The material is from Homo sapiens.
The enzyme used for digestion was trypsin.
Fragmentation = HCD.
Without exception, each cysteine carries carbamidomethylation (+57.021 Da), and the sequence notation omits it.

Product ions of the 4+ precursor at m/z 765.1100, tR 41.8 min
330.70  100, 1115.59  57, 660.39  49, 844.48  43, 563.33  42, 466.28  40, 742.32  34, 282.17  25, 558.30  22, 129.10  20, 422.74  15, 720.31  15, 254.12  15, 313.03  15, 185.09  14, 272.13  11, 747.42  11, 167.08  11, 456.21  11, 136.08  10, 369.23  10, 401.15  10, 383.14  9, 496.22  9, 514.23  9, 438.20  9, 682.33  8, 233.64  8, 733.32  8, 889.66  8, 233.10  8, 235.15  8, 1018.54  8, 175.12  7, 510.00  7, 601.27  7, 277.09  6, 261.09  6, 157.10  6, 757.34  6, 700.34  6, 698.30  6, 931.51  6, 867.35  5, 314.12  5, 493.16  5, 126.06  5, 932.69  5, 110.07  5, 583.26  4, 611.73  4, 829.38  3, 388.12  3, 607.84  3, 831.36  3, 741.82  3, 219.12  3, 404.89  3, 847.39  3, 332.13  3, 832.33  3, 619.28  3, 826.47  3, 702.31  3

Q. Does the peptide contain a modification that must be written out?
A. Yes, the following: oxidation on M17.

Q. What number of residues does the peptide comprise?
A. Residues: 29.

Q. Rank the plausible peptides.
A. EMASLSVETQSTSSEEM[Oxidation]VPSSPSPPPPPR, 99%

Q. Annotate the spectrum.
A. 330.70 = y6(2+); 1115.59 = y11; 660.39 = y6; 844.48 = y8; 563.33 = y5; 466.28 = y4; 282.17 = y5(2+); 558.30 = y11(2+); 422.74 = y8(2+); 254.12 = internal-PSS-H2O; 185.09 = internal-PS; 272.13 = internal-PSS; 747.42 = y7; 167.08 = internal-PS-H2O; 456.21 = internal-PSSPS; 369.23 = y3; 401.15 = b4-H2O; 514.23 = b5-H2O; 682.33 = y26(4+); 233.64 = y4(2+); 233.10 = a2; 1018.54 = y10; 175.12 = y1; 601.27 = b6-H2O; 277.09 = internal-EM[Oxidation]; 261.09 = b2; 157.10 = internal-PS-CO; 700.34 = b7-H2O; 931.51 = y9; 314.12 = b3-H2O; 493.16 = internal-SEEM[Oxidation]; 829.38 = b8-H2O; 607.84 = y12(2+); 332.13 = b3; 619.28 = b6; 826.47 = y8-H2O